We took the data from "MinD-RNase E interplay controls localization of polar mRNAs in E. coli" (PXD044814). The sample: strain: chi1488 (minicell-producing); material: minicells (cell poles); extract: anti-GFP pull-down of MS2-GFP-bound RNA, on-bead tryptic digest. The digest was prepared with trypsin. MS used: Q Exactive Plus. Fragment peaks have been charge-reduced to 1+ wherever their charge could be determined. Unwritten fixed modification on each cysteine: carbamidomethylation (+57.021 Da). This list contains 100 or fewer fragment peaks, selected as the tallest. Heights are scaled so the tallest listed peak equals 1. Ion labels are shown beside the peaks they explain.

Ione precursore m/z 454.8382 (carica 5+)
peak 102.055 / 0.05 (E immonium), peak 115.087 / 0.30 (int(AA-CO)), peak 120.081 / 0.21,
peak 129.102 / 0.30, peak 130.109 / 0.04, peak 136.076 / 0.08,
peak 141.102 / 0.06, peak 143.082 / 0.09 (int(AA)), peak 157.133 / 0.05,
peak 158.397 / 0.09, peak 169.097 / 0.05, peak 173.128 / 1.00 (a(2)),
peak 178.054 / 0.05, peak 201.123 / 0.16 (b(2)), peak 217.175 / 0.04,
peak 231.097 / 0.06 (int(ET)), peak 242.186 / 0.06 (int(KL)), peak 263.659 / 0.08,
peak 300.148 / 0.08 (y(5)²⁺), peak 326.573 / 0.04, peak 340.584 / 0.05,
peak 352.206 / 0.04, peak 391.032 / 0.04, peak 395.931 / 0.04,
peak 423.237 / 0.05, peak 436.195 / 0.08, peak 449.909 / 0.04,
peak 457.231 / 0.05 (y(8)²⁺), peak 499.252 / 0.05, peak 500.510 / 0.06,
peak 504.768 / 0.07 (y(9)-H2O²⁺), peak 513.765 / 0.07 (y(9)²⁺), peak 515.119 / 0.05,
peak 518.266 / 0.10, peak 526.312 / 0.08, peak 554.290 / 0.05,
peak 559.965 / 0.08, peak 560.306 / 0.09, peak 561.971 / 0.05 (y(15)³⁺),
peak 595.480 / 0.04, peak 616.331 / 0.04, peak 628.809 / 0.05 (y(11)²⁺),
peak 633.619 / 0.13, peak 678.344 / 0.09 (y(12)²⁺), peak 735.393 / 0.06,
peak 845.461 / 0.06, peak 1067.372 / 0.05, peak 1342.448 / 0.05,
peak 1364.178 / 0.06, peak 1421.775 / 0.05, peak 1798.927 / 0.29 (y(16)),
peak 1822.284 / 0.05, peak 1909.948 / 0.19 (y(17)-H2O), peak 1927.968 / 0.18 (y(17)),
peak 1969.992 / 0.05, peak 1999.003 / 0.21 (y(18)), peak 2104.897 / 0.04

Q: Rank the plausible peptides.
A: SLAAEDSKLVETLKADHDATR
Estimated confidence: 0.99
Not ruled out: nothing close